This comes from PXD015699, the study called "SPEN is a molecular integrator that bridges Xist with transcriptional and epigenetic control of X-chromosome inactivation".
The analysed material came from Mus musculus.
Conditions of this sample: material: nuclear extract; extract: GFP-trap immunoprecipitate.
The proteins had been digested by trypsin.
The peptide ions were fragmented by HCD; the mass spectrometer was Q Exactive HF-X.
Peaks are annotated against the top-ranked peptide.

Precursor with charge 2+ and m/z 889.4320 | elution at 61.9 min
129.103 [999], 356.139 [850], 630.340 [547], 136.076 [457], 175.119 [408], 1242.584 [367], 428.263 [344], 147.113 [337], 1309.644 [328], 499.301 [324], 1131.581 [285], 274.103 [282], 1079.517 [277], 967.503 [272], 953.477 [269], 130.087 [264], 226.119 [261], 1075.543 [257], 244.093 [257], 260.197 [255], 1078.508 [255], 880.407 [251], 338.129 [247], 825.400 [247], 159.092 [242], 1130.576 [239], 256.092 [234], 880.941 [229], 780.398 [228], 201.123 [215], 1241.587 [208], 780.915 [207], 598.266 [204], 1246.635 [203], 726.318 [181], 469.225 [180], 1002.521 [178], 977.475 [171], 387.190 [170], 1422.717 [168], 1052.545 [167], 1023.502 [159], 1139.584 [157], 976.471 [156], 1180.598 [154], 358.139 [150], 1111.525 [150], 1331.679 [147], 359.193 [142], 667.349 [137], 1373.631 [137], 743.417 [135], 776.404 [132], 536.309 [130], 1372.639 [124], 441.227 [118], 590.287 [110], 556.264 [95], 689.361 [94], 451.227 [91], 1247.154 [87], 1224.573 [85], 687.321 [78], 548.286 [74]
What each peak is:
y(1)	147.113
y(2)	260.197
y(4)	536.309
y(5)	667.349
y(8)	953.477
y(9)	1052.545
y(10)	1180.598
y(11)	1309.644
y(13)++	780.398
b(3)	356.139
b(4)	469.225
b(5)	598.266
b(6)	726.318
b(7)	825.400
b(10)	1111.525
b(10)++	556.264
y(1)-H2O	129.103
y(1)-NH3	130.087
b(3)-H2O	338.129
a(4)	441.227
Proposed peptide: MSHIEQVSQAMFELK 99%
Modifications: none; Formula: C77H124N20O24S2; Mass error: -2.5 ppm; Share of listed intensity explained: 37%; Backbone bonds with an ion: 10 of 14; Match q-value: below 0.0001; Neutral mass: 1776.849 Da; Order not shown by the fragments: M1-S2, S8-A10, F12-E13